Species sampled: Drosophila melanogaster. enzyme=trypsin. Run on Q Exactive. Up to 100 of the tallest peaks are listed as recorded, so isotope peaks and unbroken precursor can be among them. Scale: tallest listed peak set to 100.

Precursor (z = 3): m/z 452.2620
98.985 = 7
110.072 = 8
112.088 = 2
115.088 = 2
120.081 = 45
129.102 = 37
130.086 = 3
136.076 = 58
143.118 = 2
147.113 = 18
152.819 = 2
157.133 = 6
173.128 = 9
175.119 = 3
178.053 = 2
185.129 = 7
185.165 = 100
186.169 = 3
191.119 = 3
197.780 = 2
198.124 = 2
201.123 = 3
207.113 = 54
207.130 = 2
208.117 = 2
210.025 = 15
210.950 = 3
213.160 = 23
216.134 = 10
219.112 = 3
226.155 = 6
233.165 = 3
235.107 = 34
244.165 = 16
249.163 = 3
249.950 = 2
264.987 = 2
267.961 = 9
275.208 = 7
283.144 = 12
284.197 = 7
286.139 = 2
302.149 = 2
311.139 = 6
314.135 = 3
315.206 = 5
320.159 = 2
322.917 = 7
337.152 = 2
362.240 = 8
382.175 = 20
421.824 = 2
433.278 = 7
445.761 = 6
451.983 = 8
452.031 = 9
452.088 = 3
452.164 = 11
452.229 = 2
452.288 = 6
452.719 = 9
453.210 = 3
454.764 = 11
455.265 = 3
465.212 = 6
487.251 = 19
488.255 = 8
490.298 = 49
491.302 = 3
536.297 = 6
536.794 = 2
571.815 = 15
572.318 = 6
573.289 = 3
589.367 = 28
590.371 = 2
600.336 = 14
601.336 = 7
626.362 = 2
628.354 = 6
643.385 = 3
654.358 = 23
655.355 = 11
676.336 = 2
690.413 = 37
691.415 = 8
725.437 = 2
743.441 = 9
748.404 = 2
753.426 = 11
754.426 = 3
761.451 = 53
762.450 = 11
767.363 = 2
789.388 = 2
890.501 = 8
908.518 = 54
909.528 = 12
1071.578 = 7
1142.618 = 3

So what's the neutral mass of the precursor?
Using (m/z − 1.00728) × 3, the mass is 1353.764 Da.

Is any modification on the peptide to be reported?
No.

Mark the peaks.
y1 +K = 147.11 | y2 +K = 275.21 | y3 +S = 362.24 | y4 +A = 433.28 | y5 +G = 490.30 | y6 +V = 589.37 | y7 +T = 690.41 | y8 +A = 761.45 | y9 +F = 908.52 | y9++ = 454.76 | y10 +Y = 1071.58 | y10++ = 536.30 | y11 +A = 1142.62 | y11++ = 571.82 | y12++ +I = 628.35 | b2 +VI = 213.16 | b3 +A = 284.20 | y1-H2O = 129.10 | y1-NH3 = 130.09 | y8-H2O = 743.44 | y9-H2O = 890.50 | y9-H2O++ = 445.76 | b7-H2O = 748.40 | a2 = 185.17 | int. IA-CO = 157.13 | int. TV-CO = 173.13 | int. IA = 185.13 | int. FA-CO = 191.12 | int. SK-H2O = 198.12 | int. TV = 201.12 | int. AY-CO = 207.11 | int. SK = 216.13 | int. FA = 219.11 | int. AY = 235.11 | int. YF-CO = 283.14 | int. FAT-H2O = 302.15 | int. YF = 311.14 | int. FAT = 320.16 | int. AYF = 382.18 | int. AYFA = 453.21 | Imm-F = 120.08 | Imm-Y = 136.08 | a2 M+1 = 186.17 | int. AY-CO M+1 = 208.12 | y9++ M+1 = 455.27 | y5 M+1 = 491.30 | y10++ M+1 = 536.79 | y11++ M+1 = 572.32 | y6 M+1 = 590.37 | y7 M+1 = 691.42 | y8 M+1 = 762.45 | y9 M+1 = 909.53

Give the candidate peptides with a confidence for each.
1. VIAYFATVGASKK, firm